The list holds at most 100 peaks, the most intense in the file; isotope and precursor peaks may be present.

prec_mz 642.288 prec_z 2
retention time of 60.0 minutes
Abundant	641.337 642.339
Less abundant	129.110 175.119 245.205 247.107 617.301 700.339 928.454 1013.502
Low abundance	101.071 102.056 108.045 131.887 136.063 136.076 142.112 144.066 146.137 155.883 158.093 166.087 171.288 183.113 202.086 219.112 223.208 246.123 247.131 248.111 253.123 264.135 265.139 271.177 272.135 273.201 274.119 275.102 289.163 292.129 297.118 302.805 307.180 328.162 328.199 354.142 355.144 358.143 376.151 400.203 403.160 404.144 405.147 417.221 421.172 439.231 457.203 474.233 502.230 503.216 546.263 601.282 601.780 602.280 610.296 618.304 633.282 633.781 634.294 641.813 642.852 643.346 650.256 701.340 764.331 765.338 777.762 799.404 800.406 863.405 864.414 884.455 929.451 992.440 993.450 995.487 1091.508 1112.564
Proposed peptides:
* QYEVM(ox)AEQNR - confident, 99%
Mods: oxidation on M5 | Calculated monoisotopic mass: 1282.5612 Da | Bonds covered: 8 of 9 | Protein match: Keratin, type I cytoskeletal 19 (KRT19, P08727)
Labelled peaks: 101.07 = a1, 102.06 = imm E, 136.08 = imm Y, 158.09 = y1-NH3, 175.12 = y1, 264.14 = a2, 265.14 = a2 M+1, 272.14 = y2-NH3, 274.12 = b2-H2O, 275.10 = b2-NH3, 289.16 = y2, 292.13 = b2, 358.14 = EVM(ox)-H2O internal, 376.15 = EVM(ox) internal, 403.16 = b3-H2O, 404.14 = b3-NH3, 405.15 = b3-NH3 M+1, 417.22 = y3, 421.17 = b3, 502.23 = b4-H2O, 503.22 = b4-NH3, 546.26 = y4, 617.30 = y5, 618.30 = y5 M+1, 633.28 = parent-H2O(2+), 633.78 = parent-H2O(2+) M+1, 700.34 = y6-CH4SO, 701.34 = y6-CH4SO M+1, 764.33 = y6, 765.34 = y6 M+1, 799.40 = y7-CH4SO, 800.41 = y7-CH4SO M+1, 863.41 = y7, 864.41 = y7 M+1, 928.45 = y8-CH4SO, 929.45 = y8-CH4SO M+1, 992.44 = y8, 993.45 = y8 M+1, 1091.51 = y9-CH4SO

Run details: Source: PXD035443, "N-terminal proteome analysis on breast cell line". The sample was taken from Homo sapiens. Recorded for this sample: material: cells; extract: N-terminal peptide enrichment; fraction: high-pH reversed-phase fraction 04. Protein digestion was performed with trypsin. Fragmentation by HCD; spectra measured on Q Exactive.